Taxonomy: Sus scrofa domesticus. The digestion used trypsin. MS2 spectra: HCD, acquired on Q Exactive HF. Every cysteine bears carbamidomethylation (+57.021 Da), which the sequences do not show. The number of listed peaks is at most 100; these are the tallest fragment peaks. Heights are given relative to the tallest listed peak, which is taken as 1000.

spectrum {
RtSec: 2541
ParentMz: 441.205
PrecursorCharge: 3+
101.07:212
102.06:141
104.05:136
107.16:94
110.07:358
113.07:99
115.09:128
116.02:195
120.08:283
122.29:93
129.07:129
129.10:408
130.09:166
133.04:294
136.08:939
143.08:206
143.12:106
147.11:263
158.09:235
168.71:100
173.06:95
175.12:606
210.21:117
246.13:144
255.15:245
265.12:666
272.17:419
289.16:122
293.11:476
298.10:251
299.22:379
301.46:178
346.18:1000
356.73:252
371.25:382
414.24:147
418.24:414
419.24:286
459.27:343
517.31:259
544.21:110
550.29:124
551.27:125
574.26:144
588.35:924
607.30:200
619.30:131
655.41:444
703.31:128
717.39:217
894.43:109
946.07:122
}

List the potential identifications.
KGIDCECLGGGR
Assignment confidence: near certain, 99%

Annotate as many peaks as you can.
102.06 (E immonium), 133.04 (C(cam) immonium), 158.09 (y(1)-NH3), 175.12 (y(1)), 289.16 (y(3)), 346.18 (y(4)), 414.24 (b(4)), 459.27 (y(5)), 574.26 (b(5)), 619.30 (y(6)), 703.31 (b(6))
Another precursor seems to contribute: YEAVGSVR, charge 2, m/z 440.73; its peaks: 293.11 (b(2)), 418.24 (y(4)), 517.31 (y(5)), 588.35 (y(6)), 717.39 (y(7))